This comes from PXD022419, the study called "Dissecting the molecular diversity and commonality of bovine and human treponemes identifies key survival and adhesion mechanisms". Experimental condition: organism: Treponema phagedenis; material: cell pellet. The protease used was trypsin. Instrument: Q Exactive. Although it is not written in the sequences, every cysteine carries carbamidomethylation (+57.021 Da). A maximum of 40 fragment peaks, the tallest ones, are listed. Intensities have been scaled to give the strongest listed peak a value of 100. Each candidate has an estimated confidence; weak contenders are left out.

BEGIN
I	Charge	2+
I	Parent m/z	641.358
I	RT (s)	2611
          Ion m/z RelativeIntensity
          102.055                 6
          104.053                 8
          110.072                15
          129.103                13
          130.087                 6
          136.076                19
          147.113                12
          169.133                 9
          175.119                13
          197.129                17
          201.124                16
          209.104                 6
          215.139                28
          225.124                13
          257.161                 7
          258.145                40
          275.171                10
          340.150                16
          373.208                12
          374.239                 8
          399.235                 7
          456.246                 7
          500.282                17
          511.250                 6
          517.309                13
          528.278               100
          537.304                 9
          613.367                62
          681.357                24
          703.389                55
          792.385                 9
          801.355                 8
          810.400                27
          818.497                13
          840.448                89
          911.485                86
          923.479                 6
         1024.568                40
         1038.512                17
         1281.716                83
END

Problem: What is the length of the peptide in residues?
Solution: The peptide has 11 residues.

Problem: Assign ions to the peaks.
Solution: 110.072 is imm(H), 175.119 is y1+, 258.145 is b3+, 456.246 is y7++, 500.282 is y4-NH3+, 517.309 is y4+, 703.389 is y5+, 840.448 is y6+, 911.485 is y7+, 1024.568 is y8+

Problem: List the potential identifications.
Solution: SGIIAHWQTLR, 99%
Apparently also in the isolation window: ELDIEGSYVQK, 2+, precursor 640.82. Ions: 147.113 is y1+, 275.171 is y2+, 374.239 is y3+, 537.304 is y4+, 681.357 is y6+, 810.400 is y7+, 923.479 is y8+, 1038.512 is y9+